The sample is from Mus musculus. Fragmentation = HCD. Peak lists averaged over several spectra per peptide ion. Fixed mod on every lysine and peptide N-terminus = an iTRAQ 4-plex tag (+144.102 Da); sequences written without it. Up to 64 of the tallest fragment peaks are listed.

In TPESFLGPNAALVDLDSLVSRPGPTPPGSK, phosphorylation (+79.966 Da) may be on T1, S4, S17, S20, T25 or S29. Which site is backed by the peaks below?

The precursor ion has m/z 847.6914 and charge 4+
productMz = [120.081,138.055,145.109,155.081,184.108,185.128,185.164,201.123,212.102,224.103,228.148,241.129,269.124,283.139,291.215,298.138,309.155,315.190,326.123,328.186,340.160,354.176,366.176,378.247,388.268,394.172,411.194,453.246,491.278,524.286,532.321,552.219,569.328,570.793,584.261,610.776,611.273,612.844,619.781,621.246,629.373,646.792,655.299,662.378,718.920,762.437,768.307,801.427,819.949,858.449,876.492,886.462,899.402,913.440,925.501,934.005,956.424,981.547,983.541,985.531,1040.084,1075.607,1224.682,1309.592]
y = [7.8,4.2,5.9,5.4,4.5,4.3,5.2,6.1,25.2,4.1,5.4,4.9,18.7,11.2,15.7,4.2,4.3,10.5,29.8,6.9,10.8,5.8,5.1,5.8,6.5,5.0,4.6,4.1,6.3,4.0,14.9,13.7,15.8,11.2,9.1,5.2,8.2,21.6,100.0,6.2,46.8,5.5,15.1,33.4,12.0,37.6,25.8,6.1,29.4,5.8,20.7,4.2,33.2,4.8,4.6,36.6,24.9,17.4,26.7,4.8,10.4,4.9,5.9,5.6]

Assigned site T1: T[+79.9663]PESFLGPNAALVDLDSLVSRPGPTPPGSK. There is a fit between b1 at 326.123 and b3 at 552.219 and T1, and none between b1 at 326.123 and b3 at 552.219 and S4. For y14^2 at 762.437, b6 at 899.402 and y17^2 at 934.005, T1 gives a match and placement on S17 gives none. Fits T1, not S20: y12^2 at 662.378, y14^2 at 762.437 and y17^2 at 934.005.

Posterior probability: 0.99
Peaks accounted for: 120.081 = F immonium, 145.109 = whole tag, 155.081 = int. GP, 184.108 = int. PN-28, 185.128 = int. AL, 201.123 = int. SL, 212.102 = int. PN, 269.124 = int. GPN, 283.139 = int. PNA, 291.215 = y1, 315.190 = y5^2, 326.123 = b1, 328.186 = int. LVD, 340.160 = int. GPNA, 354.176 = int. PNAA, 378.247 = y2, 491.278 = y9^2, 532.321 = y4, 552.219 = b3, 569.328 = y10^2, 612.844 = y11^2, 629.373 = y5, 662.378 = y12^2, 718.920 = y13^2, 762.437 = y14^2, 768.307 = b5-18, 801.427 = b6-98, 819.949 = y15^2, 858.449 = b7-98, 876.492 = y16^2, 899.402 = b6, 934.005 = y17^2, 956.424 = b7, 981.547 = y9, 983.541 = y18^2, 1040.084 = y19^2, 1075.607 = y20^2, 1224.682 = y11, 1309.592 = b11